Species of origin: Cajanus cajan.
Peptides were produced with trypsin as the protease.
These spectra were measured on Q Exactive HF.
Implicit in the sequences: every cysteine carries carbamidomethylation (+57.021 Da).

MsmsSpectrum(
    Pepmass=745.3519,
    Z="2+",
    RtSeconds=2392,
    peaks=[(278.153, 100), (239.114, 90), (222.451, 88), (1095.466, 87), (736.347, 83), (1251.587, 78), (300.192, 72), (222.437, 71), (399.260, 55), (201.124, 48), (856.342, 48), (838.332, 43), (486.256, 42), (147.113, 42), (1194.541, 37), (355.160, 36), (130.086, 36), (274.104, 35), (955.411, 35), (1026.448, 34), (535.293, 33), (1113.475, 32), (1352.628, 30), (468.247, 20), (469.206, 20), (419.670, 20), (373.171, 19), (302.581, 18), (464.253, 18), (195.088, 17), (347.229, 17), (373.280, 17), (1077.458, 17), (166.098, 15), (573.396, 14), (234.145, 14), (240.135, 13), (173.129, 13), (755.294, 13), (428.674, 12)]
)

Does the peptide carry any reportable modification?
No.

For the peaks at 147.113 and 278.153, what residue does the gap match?
Gap: 131.040 | Match: methionine (M) | Residue mass: 131.040

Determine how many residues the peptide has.
Peptide length = 14 residues.

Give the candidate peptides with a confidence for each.
HTGNSEETVASVMK - 99%

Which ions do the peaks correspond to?
130.086 → y1-17
147.113 → y1
173.129 → internal TV-28
201.124 → internal TV
239.114 → b2
278.153 → y2
419.670 → b8-18^2+
428.674 → b8^2+
464.253 → y4
469.206 → b9-18^2+
535.293 → y5
736.347 → prec-18^2+
755.294 → b7
838.332 → b8-18
856.342 → b8
955.411 → b9
1026.448 → b10
1095.466 → b11-18
1113.475 → b11
1194.541 → b12-18
1251.587 → y12
1352.628 → y13

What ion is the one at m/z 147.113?
The annotation at m/z 147.113 is y1, which stands for the last residue (K), charge 1+.

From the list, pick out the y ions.
y1, y2, y4, y5, y12 and y13.

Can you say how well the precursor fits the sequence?
The calculated m/z comes out at 745.3512, for an error of +0.9 ppm.